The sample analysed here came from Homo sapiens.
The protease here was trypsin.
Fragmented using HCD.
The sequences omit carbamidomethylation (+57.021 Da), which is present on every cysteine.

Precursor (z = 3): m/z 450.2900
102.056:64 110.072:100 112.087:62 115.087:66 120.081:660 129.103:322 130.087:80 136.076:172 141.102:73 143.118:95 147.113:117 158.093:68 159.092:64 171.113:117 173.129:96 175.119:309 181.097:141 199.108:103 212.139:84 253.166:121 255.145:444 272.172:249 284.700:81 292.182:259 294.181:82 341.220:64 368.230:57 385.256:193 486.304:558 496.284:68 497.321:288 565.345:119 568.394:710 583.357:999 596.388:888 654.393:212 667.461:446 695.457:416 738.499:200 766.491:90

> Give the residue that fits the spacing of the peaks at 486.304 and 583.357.
The gap equals 97.053 and corresponds to proline (P), which has a residue mass of 97.053.

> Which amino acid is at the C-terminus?
R, arginine.

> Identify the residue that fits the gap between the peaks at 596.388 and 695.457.
The gap amounts to 99.069; the matching residue is valine (V) at residue mass 99.068.

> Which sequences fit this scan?
LRVAGVVAPTLPR, 0.90

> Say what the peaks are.
112.087 = imm. R-NH3, 143.118 = int VA-CO, 158.093 = y1-NH3, 171.113 = int VA, 175.119 = y1, 181.097 = int PT-H2O, 199.108 = int PT, 212.139 = b4-NH3²⁺, 253.166 = b2-NH3, 255.145 = y2-NH3, 272.172 = y2, 292.182 = y5²⁺, 368.230 = y3-NH3, 385.256 = y3, 486.304 = y4, 497.321 = b5, 565.345 = y5-H2O, 568.394 = a6, 583.357 = y5, 596.388 = b6, 654.393 = y6, 667.461 = a7, 695.457 = b7, 738.499 = a8, 766.491 = b8

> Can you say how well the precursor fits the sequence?
The theoretical m/z is 450.2856, which gives an error of +9.7 ppm.

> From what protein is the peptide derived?
ATP-dependent DNA helicase Q1 (RECQL, P46063), residues 527 to 539.